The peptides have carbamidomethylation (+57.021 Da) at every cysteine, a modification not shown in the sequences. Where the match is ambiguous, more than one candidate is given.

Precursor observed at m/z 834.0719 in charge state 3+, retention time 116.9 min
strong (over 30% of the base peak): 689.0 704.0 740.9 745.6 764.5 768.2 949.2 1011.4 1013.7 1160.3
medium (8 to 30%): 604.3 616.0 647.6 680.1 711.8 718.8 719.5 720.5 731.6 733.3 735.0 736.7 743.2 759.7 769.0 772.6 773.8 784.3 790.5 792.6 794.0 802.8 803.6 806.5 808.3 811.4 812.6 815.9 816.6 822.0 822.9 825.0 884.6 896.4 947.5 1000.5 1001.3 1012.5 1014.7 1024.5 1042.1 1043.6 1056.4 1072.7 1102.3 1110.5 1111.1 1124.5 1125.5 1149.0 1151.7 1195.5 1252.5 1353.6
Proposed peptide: QIDPHSGLVTVTGALDYEEGHVY
Match confidence: 99%
Other contenders: none
Chemical formula: C111H166N28O38
Mass error: +0.8 ppm
Explained intensity: 37%
Bond coverage: 14 of 22
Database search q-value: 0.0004
Species: Homo sapiens
Order not shown by the fragments: Q1-D3, P4-V9, T10-V11
Assigned peaks: 604.3 (y5); 733.3 (y6); 896.4 (y7); 1011.4 (y8); 1124.5 (y9); 1195.5 (y10); 1252.5 (y11); 1353.6 (y12); 1072.7 (y20^2); 947.5 (b9); 689.0 (b14^2); 745.6 (b15^2); 884.6 (b17^2); 949.2 (b18^2); 1013.7 (b19^2); 1042.1 (b20^2); 1110.5 (b21^2); 740.9 (b21^3); 1160.3 (b22^2); 1012.5 (y8 13C); 1125.5 (y9 13C)

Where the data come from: The specimen is from Homo sapiens. Experimental condition: method: Orbitrap Fusion Lumos, chymotrypsin digest, CID. The digest was prepared with chymotrypsin. The fragmentation method was CID. Low-resolution MS/MS; allow 0.5 m/z on fragment masses.